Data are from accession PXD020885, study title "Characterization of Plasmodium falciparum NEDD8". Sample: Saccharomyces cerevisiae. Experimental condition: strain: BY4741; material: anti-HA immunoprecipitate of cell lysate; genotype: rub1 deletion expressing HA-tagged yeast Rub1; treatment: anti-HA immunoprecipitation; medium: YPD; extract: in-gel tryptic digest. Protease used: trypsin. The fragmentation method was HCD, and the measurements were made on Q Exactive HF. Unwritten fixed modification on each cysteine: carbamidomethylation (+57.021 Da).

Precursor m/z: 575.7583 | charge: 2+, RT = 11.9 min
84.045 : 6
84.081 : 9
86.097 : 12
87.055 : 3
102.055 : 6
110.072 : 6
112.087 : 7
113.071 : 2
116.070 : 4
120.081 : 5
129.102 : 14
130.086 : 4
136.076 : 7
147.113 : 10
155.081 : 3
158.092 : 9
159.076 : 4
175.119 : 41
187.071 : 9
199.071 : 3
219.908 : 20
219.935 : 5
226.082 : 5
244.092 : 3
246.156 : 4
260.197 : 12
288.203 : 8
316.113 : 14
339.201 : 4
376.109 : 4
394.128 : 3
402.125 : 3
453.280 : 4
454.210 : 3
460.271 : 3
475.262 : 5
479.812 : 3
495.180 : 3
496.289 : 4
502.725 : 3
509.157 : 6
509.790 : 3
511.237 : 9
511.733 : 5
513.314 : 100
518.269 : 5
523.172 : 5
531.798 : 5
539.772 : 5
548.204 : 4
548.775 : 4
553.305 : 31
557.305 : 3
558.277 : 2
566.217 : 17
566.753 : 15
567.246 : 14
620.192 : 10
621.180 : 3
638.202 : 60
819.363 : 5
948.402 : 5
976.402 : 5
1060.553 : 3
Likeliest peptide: not identified